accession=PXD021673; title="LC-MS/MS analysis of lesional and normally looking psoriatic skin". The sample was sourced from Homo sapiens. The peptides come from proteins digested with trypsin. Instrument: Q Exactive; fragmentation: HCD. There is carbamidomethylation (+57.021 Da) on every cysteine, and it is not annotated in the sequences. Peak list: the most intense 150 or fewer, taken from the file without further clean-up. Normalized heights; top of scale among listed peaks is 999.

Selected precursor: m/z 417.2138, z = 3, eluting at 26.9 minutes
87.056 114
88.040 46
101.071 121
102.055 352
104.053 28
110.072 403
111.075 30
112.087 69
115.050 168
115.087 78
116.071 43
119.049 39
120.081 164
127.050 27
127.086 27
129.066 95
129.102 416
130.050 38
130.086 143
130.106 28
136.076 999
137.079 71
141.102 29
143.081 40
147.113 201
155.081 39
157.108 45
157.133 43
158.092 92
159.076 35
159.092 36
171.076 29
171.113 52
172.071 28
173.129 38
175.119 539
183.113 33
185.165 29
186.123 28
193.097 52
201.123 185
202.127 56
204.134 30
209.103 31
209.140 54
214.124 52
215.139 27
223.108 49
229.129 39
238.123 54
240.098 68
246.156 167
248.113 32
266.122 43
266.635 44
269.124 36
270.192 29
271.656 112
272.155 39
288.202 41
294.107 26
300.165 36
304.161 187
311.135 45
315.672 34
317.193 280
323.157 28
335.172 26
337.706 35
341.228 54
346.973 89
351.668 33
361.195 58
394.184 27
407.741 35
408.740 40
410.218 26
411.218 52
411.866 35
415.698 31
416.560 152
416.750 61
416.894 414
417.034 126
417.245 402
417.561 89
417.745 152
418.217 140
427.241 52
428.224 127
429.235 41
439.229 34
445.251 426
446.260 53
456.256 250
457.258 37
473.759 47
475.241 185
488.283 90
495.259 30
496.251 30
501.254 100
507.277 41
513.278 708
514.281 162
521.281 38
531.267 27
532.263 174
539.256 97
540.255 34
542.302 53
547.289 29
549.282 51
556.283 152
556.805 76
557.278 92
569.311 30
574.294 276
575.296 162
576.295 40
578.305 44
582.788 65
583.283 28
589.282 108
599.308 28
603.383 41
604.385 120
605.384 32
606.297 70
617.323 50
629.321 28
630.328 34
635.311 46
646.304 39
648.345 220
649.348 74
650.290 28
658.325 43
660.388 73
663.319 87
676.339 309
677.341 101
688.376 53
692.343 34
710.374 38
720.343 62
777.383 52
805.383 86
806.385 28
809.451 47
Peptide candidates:
1. RIADGYEQAAR: 99%
Precursor mass error: -1.2 ppm
Matched intensity: 44%
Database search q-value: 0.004
Protein: T-complex protein 1 subunit epsilon (CCT5, P48643)
Residues: 132-142
Protein's organism: Homo sapiens
Measured neutral mass: 1248.620 Da
Specificity: one end was not made by the enzyme
Order not shown by the fragments: R1-I2
Marked peaks: 136.076 is imm. Y | 513.278 is b5 | 175.119 is y1 | 445.251 is y4 | 102.055 is imm. E | 676.339 is b6 | 317.193 is y3 | 574.294 is y5 | 456.256 is b4 | 648.345 is a6 | 246.156 is y2 | 514.281 is b5 iso1 | 575.296 is y5 iso1 | 556.283 is y5-H2O | 428.224 is y4-NH3 | 101.071 is imm. Q | 677.341 is b6 iso1 | 158.092 is y1-NH3 | 805.383 is b7 | 115.087 is int. AA-CO | 649.348 is a6 iso1 | 137.079 is imm. Y iso1 | 112.087 is imm. R-NH3 | 341.228 is b3 | 777.383 is a7 | 427.241 is y4-H2O | 88.040 is imm. D | 157.108 is y1-H2O | 658.325 is b6-H2O | 576.295 is y5 iso2 | 143.081 is int. AA | 229.129 is y2-NH3 | 457.258 is b4 iso1 | 300.165 is y3-NH3 | 439.229 is b4-NH3 | 496.251 is b5-NH3 | 270.192 is b2 | 806.385 is b7 iso1 | 127.086 is b2-NH3²⁺